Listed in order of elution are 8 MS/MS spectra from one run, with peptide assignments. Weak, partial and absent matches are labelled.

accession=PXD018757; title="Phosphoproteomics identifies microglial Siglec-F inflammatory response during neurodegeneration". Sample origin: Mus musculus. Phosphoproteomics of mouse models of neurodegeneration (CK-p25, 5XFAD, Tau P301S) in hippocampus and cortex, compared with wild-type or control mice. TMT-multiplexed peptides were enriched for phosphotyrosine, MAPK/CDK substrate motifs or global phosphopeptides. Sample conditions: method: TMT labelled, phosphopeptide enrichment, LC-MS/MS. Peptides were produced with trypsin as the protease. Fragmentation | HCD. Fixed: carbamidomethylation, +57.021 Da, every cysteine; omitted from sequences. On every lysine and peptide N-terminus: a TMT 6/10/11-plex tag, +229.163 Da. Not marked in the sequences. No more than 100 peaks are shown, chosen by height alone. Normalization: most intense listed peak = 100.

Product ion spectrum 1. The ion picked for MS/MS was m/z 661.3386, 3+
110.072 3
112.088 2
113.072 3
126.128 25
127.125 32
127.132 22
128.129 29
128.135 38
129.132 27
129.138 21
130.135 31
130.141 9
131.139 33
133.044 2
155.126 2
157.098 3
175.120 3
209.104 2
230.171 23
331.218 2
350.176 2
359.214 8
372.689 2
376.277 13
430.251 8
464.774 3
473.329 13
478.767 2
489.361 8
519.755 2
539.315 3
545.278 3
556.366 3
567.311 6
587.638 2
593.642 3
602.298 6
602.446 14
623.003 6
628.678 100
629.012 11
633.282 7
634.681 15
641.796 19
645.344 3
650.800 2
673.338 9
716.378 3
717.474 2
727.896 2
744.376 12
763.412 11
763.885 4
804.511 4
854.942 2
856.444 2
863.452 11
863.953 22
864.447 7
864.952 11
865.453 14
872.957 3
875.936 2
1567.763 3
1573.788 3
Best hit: EAHCQS(+79.97)RSDLLK - strong, 85%; alternatively EAHCQSRS(+79.97)DLLK - very weak, 15%
Annotation (top candidate): y1 376.28; y2 489.36; y3 602.45; y4 717.47; y5 804.51; b1 359.21; b2 430.25; b3 567.31; y10-H3PO4 2+ 727.90; y11-H3PO4 2+ 763.41; b9-H3PO4 2+ 641.80; a1 331.22; a3 539.32; precursor-H3PO4 3+ 628.68; internal AH 209.10; imm(H) 110.07; imm(R-NH3) 112.09; imm(C(cam)) 133.04; cleaved tag 230.17; reporter 126.13; reporter 127.13; reporter 127.13; reporter 128.13; reporter 128.14; reporter 129.13; reporter 129.14; reporter 130.14; reporter 130.14; reporter 131.14; precursor-H3PO4 3+ isotope 629.01

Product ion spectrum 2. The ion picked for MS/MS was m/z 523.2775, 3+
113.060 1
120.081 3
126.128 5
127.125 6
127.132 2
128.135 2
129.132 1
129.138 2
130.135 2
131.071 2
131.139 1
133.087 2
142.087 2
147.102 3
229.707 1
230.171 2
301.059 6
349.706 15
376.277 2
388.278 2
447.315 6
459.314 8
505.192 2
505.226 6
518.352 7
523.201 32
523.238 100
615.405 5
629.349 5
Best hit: SVSGS(+79.97)PEPAAK - moderate, 80%; alternatively SVS(+79.97)GSPEPAAK - very weak, 15%
Annotation (top candidate): y1 376.28; y2 447.32; y3 518.35; y4 615.41; b5-H3PO4 629.35; a2 388.28; cleaved tag 230.17; reporter 126.13; reporter 127.13; reporter 127.13; reporter 128.14; reporter 129.13; reporter 129.14; reporter 130.14; reporter 131.14

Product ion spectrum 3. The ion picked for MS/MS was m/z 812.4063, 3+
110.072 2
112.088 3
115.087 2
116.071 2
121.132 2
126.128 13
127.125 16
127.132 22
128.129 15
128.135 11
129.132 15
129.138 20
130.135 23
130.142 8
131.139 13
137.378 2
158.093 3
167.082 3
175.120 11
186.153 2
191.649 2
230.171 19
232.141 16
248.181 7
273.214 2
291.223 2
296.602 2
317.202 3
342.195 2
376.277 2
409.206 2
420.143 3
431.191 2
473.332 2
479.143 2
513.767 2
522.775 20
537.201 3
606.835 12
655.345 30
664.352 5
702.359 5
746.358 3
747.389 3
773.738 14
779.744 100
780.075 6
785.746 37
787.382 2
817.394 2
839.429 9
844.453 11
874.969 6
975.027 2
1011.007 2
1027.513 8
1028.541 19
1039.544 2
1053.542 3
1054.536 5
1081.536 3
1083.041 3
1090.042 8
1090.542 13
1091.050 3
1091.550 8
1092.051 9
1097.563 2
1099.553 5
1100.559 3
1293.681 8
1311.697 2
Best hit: SGGGSGGGAARPVS(+79.97)PSPSVLSEGR - strong, 90%
Annotation: y1 175.12; y2 232.14; y7 747.39; y8 844.45; y10 1028.54; b1 317.20; b8 746.36; b9 817.39; b11 2+ 522.78; y1-NH3 158.09; y4-NH3 431.19; y11-H3PO4 1097.56; y13-H3PO4 1293.68; y23-H3PO4 2+ 1011.01; b11-NH3 1027.51; b11-H2O 2+ 513.77; b14-H3PO4 2+ 655.35; b16-H2O 2+ 787.38; b18-H3PO4 2+ 839.43; b22-H3PO4 2+ 1053.54; precursor-H3PO4 3+ 779.74; imm(R-NH3) 112.09; cleaved tag 230.17; reporter 126.13; reporter 127.13; reporter 127.13; reporter 128.13; reporter 128.14; reporter 129.13; reporter 129.14; reporter 130.14; reporter 130.14; reporter 131.14; precursor-H3PO4 3+ isotope 780.08

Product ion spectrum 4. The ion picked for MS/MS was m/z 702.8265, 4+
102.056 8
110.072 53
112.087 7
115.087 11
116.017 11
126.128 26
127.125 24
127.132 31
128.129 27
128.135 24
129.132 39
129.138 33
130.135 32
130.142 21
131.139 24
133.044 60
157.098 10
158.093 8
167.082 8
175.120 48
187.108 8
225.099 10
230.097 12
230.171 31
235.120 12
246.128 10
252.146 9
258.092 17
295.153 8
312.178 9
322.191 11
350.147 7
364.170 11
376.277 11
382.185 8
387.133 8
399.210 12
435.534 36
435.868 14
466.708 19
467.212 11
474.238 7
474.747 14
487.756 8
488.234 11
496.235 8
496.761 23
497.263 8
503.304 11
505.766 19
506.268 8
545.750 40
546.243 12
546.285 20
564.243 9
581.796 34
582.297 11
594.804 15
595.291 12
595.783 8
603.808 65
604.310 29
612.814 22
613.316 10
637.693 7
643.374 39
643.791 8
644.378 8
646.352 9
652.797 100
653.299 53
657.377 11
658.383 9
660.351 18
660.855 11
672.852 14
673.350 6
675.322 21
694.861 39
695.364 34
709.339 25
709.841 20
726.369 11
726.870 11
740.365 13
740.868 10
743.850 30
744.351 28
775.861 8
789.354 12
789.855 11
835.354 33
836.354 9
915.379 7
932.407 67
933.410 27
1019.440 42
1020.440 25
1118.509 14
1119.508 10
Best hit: RSTS(+79.97)PHDVDLCLVSPCEFSHR - moderate, 70%; alternatively RS(+79.97)TSPHDVDLCLVSPCEFSHR - very weak, 15%; alternatively RST(+79.97)SPHDVDLCLVSPCEFSHR - very weak, 10%
Annotation (top candidate): y1 175.12; y2 312.18; y3 399.21; y4 546.29; y5 675.32; y6 835.35; y7 932.41; y7 2+ 466.71; y8 1019.44; y9 1118.51; b6 2+ 488.23; b7 2+ 545.75; b7 3+ 364.17; b9 2+ 652.80; b9 3+ 435.53; b10 2+ 709.34; b11 2+ 789.35; y1-NH3 158.09; y2-NH3 295.15; y3-NH3 382.19; y7-NH3 915.38; y12-H2O 2+ 743.85; b4-H3PO4 643.37; b4-H3PO4 2+ 322.19; b7-H3PO4 2+ 496.76; b9-H3PO4 2+ 603.81; b9-H2O 2+ 643.79; b10-H3PO4 2+ 660.35; b11-H3PO4 2+ 740.37; internal VS 187.11; internal SH 225.10; internal PC-CO 230.10; internal PH 235.12; internal PC 258.09; internal PHD 350.15; internal PCE 387.13; internal PHDVD 564.24; imm(E) 102.06; imm(H) 110.07; imm(R-NH3) 112.09; imm(C(cam)) 133.04; cleaved tag 230.17; reporter 126.13; reporter 127.13; reporter 127.13; reporter 128.13; reporter 128.14; reporter 129.13; reporter 129.14; reporter 130.14; reporter 130.14; reporter 131.14; b9 3+ isotope 435.87; y7 2+ isotope 467.21; b7-H3PO4 2+ isotope 497.26; b9-H3PO4 2+ isotope 604.31; b4-H3PO4 isotope 644.38; b9 2+ isotope 653.30; b10-H3PO4 2+ isotope 660.86; b10 2+ isotope 709.84; b11-H3PO4 2+ isotope 740.87; y12-H2O 2+ isotope 744.35; b11 2+ isotope 789.86; y6 isotope 836.35; y7 isotope 933.41; y8 isotope 1020.44; y9 isotope 1119.51

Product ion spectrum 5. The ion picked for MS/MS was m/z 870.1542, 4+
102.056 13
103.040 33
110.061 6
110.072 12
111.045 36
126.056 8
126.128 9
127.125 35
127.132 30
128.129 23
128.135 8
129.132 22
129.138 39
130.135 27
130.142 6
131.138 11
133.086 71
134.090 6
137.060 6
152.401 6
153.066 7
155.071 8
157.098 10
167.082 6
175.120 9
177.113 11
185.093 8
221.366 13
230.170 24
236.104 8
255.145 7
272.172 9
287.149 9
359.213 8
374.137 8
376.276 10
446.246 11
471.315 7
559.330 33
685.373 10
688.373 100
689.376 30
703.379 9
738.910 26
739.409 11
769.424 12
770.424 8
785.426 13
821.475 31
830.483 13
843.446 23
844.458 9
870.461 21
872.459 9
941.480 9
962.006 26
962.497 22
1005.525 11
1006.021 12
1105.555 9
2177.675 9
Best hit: ESLEPSSM(+15.99)EASPEM(+15.99)HPPTRLS(+79.97)PQQAFPR - moderate, 80%; alternatively ESLEPSSM(+15.99)EASPEM(+15.99)HPPT(+79.97)RLSPQQAFPR - very weak, 10%
Annotation (top candidate): y1 175.12; y2 272.17; y7 843.45; b1 359.21; b2 446.25; b3 559.33; b4 688.37; b5 785.43; b6 872.46; y2-NH3 255.15; y13-H3PO4 2+ 738.91; b7-H2O 941.48; a6 844.46; internal PEM(+15.99) 374.14; imm(E) 102.06; imm(H) 110.07; cleaved tag 230.17; reporter 126.13; reporter 127.13; reporter 127.13; reporter 128.13; reporter 128.14; reporter 129.13; reporter 129.14; reporter 130.14; reporter 130.14; reporter 131.14; b4 isotope 689.38; y13-H3PO4 2+ isotope 739.41

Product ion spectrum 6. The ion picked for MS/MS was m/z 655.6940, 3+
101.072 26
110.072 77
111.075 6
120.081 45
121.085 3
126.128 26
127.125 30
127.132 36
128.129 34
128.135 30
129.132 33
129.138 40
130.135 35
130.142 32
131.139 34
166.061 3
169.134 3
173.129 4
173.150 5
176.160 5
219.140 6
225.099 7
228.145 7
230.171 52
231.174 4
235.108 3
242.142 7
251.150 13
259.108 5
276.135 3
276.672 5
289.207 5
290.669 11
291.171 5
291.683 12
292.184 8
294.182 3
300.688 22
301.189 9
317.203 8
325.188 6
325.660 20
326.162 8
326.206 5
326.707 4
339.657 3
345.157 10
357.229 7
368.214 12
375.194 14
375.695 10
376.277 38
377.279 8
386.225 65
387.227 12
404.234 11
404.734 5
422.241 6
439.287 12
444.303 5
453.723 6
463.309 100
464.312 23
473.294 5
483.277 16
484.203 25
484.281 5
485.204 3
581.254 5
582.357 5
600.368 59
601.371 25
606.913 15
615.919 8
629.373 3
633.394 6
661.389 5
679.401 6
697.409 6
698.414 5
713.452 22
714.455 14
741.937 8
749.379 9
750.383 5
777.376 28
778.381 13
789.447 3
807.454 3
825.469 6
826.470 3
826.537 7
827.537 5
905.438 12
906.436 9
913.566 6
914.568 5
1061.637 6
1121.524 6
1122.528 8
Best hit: SS(+79.97)PPVQFSLLHSK - very strong, 98%
Annotation: y1 376.28; y2 463.31; y3 600.37; y3 2+ 300.69; y4 713.45; y4 2+ 357.23; y5 826.54; y6 913.57; b1 317.20; b2 484.20; b3 581.25; b5 777.38; b6 905.44; y3-H2O 582.36; y3-H2O 2+ 291.68; b2-H3PO4 386.23; b3-H3PO4 483.28; b5-H3PO4 679.40; b6-H3PO4 807.45; b8-H2O 1121.52; a1 289.21; a5 749.38; internal HS 225.10; internal FS 235.11; internal LH 251.15; internal QF 276.14; internal PPV 294.18; internal PVQ 325.19; internal PPVQ 422.24; imm(Q) 101.07; imm(H) 110.07; imm(F) 120.08; cleaved tag 230.17; reporter 126.13; reporter 127.13; reporter 127.13; reporter 128.13; reporter 128.14; reporter 129.13; reporter 129.14; reporter 130.14; reporter 130.14; reporter 131.14; imm(H) isotope 111.08; imm(F) isotope 121.09; cleaved tag isotope 231.17; y3-H2O 2+ isotope 292.18; y3 2+ isotope 301.19; y1 isotope 377.28; b2-H3PO4 isotope 387.23; y2 isotope 464.31; b3-H3PO4 isotope 484.28; b2 isotope 485.20; y3 isotope 601.37; y4 isotope 714.46; a5 isotope 750.38; b5 isotope 778.38; y5 isotope 827.54; b6 isotope 906.44; y6 isotope 914.57; b8-H2O isotope 1122.53

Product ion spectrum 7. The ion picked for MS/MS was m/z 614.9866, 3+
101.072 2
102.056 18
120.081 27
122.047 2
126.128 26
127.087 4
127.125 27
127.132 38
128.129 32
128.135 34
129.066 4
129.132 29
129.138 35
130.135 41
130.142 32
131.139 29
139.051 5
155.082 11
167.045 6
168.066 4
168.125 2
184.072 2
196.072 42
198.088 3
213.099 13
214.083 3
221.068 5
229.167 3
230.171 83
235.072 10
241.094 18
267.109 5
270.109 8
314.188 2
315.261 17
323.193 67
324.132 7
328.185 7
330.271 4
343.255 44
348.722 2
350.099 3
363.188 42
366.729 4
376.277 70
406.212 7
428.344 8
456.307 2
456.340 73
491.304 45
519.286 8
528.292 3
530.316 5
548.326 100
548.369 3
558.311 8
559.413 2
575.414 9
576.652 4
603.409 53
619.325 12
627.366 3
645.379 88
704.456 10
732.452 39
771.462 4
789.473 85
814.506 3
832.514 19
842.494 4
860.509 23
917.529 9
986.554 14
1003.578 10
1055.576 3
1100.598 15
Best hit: LLFEGAGS(+79.97)NPGDK - very strong, 99%
Annotation: y1 376.28; y2 491.30; y3 548.33; y4 645.38; y4 2+ 323.19; b1 343.26; b2 456.34; b3 603.41; b4 732.45; b5 789.47; b6 860.51; b7 917.53; y3-H2O 530.32; y4-H2O 627.37; y4-H2O 2+ 314.19; b5-H2O 771.46; b6-H2O 842.49; b8-H3PO4 986.55; b9-H3PO4 1100.60; a1 315.26; a2 428.34; a3 575.41; a4 704.46; a6 832.51; internal GA-CO 101.07; internal PG-CO 127.09; internal GA 129.07; internal PG 155.08; internal PGD 270.11; imm(E) 102.06; imm(F) 120.08; cleaved tag 230.17; reporter 126.13; reporter 127.13; reporter 127.13; reporter 128.13; reporter 128.14; reporter 129.13; reporter 129.14; reporter 130.14; reporter 130.14; reporter 131.14

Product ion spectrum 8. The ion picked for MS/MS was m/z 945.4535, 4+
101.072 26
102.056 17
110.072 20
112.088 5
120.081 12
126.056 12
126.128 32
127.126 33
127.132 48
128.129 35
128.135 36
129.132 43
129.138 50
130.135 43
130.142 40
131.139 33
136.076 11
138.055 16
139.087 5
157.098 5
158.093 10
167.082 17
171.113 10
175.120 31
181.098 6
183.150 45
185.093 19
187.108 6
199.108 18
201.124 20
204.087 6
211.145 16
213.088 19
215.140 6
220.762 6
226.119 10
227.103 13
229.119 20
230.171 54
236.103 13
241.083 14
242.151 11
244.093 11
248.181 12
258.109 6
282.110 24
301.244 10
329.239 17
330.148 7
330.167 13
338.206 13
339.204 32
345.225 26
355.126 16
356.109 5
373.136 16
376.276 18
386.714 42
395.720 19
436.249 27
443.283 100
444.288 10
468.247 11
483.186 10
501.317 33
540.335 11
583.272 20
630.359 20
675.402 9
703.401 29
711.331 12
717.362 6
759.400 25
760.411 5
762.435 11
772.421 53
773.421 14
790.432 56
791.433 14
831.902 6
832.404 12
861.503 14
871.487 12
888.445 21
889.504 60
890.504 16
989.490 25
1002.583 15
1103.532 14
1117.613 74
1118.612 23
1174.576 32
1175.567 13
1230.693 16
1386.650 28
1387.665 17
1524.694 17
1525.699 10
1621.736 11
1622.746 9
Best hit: VNPYSVIDITPLQEDQPSS(+79.97)PDANTEEEGVGLR - weak, 55%; alternatively VNPYSVIDIT(+79.97)PLQEDQPSSPDANTEEEGVGLR - very weak, 35%; alternatively VNPYSVIDITPLQEDQPS(+79.97)SPDANTEEEGVGLR - very weak, 5%
Annotation (top candidate): y1 175.12; y3 345.23; y5 501.32; y6 630.36; y7 759.40; y8 888.45; y9 989.49; y10 1103.53; y11 1174.58; y13 1386.65; b1 329.24; b2 443.28; b3 540.34; b4 703.40; b5 790.43; b6 889.50; b7 1002.58; b8 1117.61; b9 1230.69; y1-NH3 158.09; b5-H2O 772.42; b6-H2O 871.49; a1 301.24; a4 675.40; a5 762.44; a6 861.50; internal GV 157.10; internal PS-H2O 167.08; internal GL 171.11; internal TP-H2O 181.10; internal PL-CO 183.15; internal PS 185.09; internal SV 187.11; internal TP 199.11; internal ID-CO 201.12; internal PL 211.15; internal PD 213.09; internal IT 215.14; internal QP 226.12; internal ID 229.12; internal LQ 242.15; internal DQ 244.09; internal QE 258.11; internal DIT 330.17; internal PLQ 339.20; internal QED-H2O 355.13; internal QED 373.14; internal PLQE 468.25; internal PLQED 583.27; internal PLQEDQ 711.33; imm(Q) 101.07; imm(E) 102.06; imm(R-NH3) 112.09; imm(Y) 136.08; cleaved tag 230.17; reporter 126.13; reporter 127.13; reporter 127.13; reporter 128.13; reporter 128.14; reporter 129.13; reporter 129.14; reporter 130.14; reporter 130.14; reporter 131.14; b2 isotope 444.29; b5-H2O isotope 773.42; b5 isotope 791.43; b6 isotope 890.50; b8 isotope 1118.61; y13 isotope 1387.67